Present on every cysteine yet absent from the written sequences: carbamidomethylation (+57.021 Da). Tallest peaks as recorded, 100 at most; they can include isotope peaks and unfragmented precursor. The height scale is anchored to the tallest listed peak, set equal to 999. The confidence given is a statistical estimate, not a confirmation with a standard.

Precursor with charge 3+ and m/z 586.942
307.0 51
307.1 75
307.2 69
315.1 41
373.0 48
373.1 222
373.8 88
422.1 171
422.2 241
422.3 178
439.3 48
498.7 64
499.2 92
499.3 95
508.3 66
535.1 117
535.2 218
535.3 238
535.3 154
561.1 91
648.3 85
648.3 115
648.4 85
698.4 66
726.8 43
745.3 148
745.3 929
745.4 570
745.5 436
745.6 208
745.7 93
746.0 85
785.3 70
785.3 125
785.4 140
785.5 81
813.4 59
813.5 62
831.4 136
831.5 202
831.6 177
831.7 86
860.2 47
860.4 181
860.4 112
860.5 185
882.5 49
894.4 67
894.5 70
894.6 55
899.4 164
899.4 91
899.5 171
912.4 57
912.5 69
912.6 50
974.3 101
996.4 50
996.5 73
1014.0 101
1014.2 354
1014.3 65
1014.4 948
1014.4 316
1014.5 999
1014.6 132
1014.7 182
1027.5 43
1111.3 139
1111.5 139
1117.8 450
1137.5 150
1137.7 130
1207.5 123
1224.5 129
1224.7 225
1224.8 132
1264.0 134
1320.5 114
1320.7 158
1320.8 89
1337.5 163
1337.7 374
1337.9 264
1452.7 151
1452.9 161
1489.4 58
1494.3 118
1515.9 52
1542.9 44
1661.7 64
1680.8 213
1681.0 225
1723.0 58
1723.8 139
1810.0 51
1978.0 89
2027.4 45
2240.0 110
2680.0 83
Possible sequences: {"ASGHIDGFNDPLIDCK": "confident"}
Modified residues: only the fixed ones
Explained intensity: 29%
Cleavages seen: 8 of 15
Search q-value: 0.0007
Protein: Glycine--tRNA ligase (glyQS, Q6MTE4)
Precursor neutral mass: 1757.804 Da
Order not shown by the fragments: A1-G7, C15-K16
Peak assignments: y2+ at 307.1, y3+ at 422.2, b10-H2O++ at 498.7, y4+ at 535.3, y9++ at 561.1, y5+ at 648.3, b14++ at 726.8, y6+ at 745.3, b8+ at 785.4, y7+ at 860.5, b9-NH3+ at 882.5, b9+ at 899.5, y8+ at 974.3, b10-H2O+ at 996.5, b10+ at 1014.5, b11+ at 1111.5, b12+ at 1224.7, b13-NH3+ at 1320.7, b13+ at 1337.7, b14+ at 1452.9

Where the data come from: Organisms in this study: Mycoplasmoides genitalium G37 and Mycoplasma mycoides subsp. capri str. GM12. Experimental condition: strain: JCVI-Syn3A; material: membrane-enriched cell fraction; genotype: synthetic minimal genome; medium: SP4 medium with 3 mg/mL maltose; time: stationary phase; extract: trypsin/Lys-C digest, C18 cleanup. Protease: trypsin. These spectra were measured on LTQ Orbitrap Velos Pro. Fragment m/z values are accurate only to about 0.5.